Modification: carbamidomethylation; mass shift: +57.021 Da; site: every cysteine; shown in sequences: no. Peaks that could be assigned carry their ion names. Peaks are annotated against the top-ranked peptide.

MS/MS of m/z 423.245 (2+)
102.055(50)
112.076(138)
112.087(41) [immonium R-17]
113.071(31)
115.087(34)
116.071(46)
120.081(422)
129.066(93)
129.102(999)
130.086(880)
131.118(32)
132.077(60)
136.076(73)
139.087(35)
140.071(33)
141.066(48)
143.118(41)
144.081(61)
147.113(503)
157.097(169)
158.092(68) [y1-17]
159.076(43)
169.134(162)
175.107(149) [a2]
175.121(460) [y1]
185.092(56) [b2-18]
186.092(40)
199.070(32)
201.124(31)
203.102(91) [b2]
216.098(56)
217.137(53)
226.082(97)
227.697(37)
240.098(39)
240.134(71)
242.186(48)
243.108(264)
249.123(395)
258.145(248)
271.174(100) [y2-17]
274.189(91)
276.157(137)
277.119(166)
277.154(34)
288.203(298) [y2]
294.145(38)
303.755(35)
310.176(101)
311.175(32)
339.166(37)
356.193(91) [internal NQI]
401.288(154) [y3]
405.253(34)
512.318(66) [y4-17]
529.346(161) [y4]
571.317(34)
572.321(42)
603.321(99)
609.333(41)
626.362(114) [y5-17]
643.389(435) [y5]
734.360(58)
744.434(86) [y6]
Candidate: TTNQIIR
ID confidence: firm
Mods: none | Elemental formula: C35H64N12O12 | Calculated monoisotopic mass: 844.4767 Da | Bond coverage: 6 of 6 | Order not shown by the fragments: none

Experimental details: The specimen is from Drosophila melanogaster. Experimental condition: extract: affinity pull-down. Protease: trypsin. Spectra were recorded on Q Exactive using HCD fragmentation.